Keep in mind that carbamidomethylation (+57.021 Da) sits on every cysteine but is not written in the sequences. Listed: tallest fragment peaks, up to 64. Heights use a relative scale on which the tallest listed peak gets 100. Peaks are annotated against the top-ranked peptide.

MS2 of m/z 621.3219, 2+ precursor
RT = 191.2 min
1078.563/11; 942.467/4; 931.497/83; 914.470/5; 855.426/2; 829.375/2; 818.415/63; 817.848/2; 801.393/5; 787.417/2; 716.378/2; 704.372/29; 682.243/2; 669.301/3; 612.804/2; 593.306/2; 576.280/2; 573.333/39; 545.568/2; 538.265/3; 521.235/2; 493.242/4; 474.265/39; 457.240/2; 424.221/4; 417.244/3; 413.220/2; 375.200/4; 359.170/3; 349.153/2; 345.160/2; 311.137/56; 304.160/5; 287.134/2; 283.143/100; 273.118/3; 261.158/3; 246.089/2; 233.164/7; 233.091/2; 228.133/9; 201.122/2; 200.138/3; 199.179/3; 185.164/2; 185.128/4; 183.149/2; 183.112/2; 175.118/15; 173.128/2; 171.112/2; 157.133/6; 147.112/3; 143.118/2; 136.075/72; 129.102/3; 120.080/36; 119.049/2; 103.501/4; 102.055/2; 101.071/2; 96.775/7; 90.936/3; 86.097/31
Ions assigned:
175.118: y1+ +R
304.160: y2+ +E
417.244: y3+ +L
474.265: y4+ +G
573.333: y5+ +V
704.372: y6+ +M
818.415: y7+ +N
931.497: y8+ +L
1078.563: y9+ +F
311.137: b2+ +YF
424.221: b3+ +L
538.265: b4+ +N
669.301: b5+ +M
287.134: y2-NH3+
457.240: y4-NH3+
801.393: y7-NH3+
914.470: y8-NH3+
521.235: b4-NH3+
283.143: a2+
612.804: precursor-NH3++
143.118: int GL-CO
171.112: int GL
200.138: int LN-CO
228.133: int LN
233.164: int FL-CO
246.089: int NM
261.158: int FL
345.160: int NMV
375.200: int FLN
86.097: imm L/I
102.055: imm E
120.080: imm F
136.075: imm Y
Top hit: YFLNMVGLER
How sure: 0.99
Mods: none
Formula: C57H88N14O15S
Mass error: +1.5 ppm
Explained intensity: 89%
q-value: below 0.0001
Stretches of unproven order: none

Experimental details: Sample details: organism: Synechococcus; treatment: cyanophage infection. Digestion enzyme: trypsin. Instrument used: Q Exactive. Fragmentation used: HCD.